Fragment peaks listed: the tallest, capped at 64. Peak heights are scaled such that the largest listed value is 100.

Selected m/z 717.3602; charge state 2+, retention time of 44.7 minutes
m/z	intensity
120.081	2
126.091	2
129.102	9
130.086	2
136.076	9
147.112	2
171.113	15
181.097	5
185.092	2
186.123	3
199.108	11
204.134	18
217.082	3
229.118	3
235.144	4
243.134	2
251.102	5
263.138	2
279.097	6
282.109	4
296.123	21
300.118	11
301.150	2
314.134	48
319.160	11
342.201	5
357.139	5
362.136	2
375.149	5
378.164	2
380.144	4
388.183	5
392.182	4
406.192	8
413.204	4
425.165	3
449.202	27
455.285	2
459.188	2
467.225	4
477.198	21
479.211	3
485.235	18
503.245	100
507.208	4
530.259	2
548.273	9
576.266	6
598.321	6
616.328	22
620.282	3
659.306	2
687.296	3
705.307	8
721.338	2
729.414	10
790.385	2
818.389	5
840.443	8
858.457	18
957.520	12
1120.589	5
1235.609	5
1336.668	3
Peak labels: 147.112 (y1 +K), 204.134 (y2 +G), 319.160 (y3 +D), 406.192 (y4 +S), 503.245 (y5 +P), 616.328 (y6 +L), 729.414 (y7 +I), 858.457 (y8 +E), 957.520 (y9 +V), 1120.589 (y10 +Y), 1235.609 (y11 +D), 1336.668 (y12 +T), 199.108 (b2 +PT), 314.134 (b3 +D), 477.198 (b4 +Y), 576.266 (b5 +V), 705.307 (b6 +E), 818.389 (b7 +I), 129.102 (y1-H2O), 130.086 (y1-NH3), 186.123 (y2-H2O), 301.150 (y3-H2O), 388.183 (y4-H2O), 485.235 (y5-H2O), 598.321 (y6-H2O), 840.443 (y8-H2O), 181.097 (b2-H2O), 296.123 (b3-H2O), 459.188 (b4-H2O), 687.296 (b6-H2O), 171.113 (a2), 449.202 (a4), 548.273 (a5), 185.092 (int PS), 217.082 (int TD), 229.118 (int VE), 235.144 (int YV-CO), 243.134 (int EI), 251.102 (int DY-CO), 263.138 (int YV), 279.097 (int DY), 282.109 (int PSD-H2O), 300.118 (int PSD), 342.201 (int VEI), 357.139 (int PSDG), 362.136 (int TDY-H2O), 378.164 (int DYV), 380.144 (int TDY), 392.182 (int YVE), 413.204 (int LPSD), 455.285 (int VEIL), 479.211 (int TDYV), 507.208 (int DYVE), 136.076 (Imm-Y)
Sequences that fit: {"PTDYVEILPSDGK": 0.99}
Mods: none
Calculated mass: 1432.7086 Da
Cleavages seen: 12 of 12
Source protein: Sorting nexin-9 (SNX9, Q9Y5X1)
Location: 53-65
Taxon: Homo sapiens
Measured neutral mass: 1432.706 Da
Stretches of unproven order: none

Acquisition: The specimen is from Homo sapiens. The fragments were produced by HCD.